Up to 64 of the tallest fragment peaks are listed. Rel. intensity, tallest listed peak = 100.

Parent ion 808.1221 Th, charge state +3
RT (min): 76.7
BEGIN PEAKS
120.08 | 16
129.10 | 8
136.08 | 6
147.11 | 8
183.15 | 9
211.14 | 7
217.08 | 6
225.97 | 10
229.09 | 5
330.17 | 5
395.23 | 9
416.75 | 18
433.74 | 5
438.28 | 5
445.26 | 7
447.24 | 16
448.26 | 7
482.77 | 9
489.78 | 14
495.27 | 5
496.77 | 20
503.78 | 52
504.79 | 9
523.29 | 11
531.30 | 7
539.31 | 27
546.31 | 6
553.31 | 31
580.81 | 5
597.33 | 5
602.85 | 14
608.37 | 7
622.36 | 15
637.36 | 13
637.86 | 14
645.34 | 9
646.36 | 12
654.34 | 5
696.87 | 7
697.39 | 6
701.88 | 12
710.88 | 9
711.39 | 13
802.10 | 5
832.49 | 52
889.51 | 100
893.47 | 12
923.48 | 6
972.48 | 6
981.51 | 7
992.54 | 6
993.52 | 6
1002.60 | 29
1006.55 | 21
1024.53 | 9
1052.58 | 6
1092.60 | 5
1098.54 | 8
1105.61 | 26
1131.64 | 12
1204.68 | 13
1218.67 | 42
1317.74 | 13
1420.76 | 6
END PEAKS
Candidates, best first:
1. IPFIHVGNQVVSELGPIVQFTK (almost certain, 99%)
Mods: none
Mass error: +1.0 ppm
Bond coverage: 12 of 21
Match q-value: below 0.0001
Precursor neutral mass: 2421.344 Da
Residues the ladder does not order: I1-P2, F3-Q9, P16-I17, F20-T21
Peaks accounted for:
120.08  immonium F
129.10  y1-H2O
147.11  y1
183.15  a2
211.14  b2
217.08  internal SE
330.17  internal SEL
395.23  y3
416.75  y7++
445.26  y8++
495.27  b9-NH3++
503.78  b9++
523.29  y4
553.31  b10++
602.85  b11++
622.36  y5
637.36  b12-H2O++
637.86  b12-NH3++
646.36  b12++
701.88  b13-H2O++
710.88  b13++
832.49  y7
889.51  y8
1002.60  y9
1006.55  b9
1105.61  b10
1131.64  y10
1204.68  b11
1218.67  y11
1317.74  y12
1420.76  b13

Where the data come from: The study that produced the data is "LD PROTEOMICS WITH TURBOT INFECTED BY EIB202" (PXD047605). Organism: Scophthalmus maximus. Liver homogenised in sucrose buffer, lipid droplets purified by ultracentrifugation and washing, proteins extracted; 4D label-free LC-MS/MS on Q Exactive HF. Experimental condition: material: liver lipid droplets; time: 48 hours post-injection; treatment: PBS injection (control). The protease used was trypsin. The instrument was Q Exactive HF, and the fragmentation method was HCD.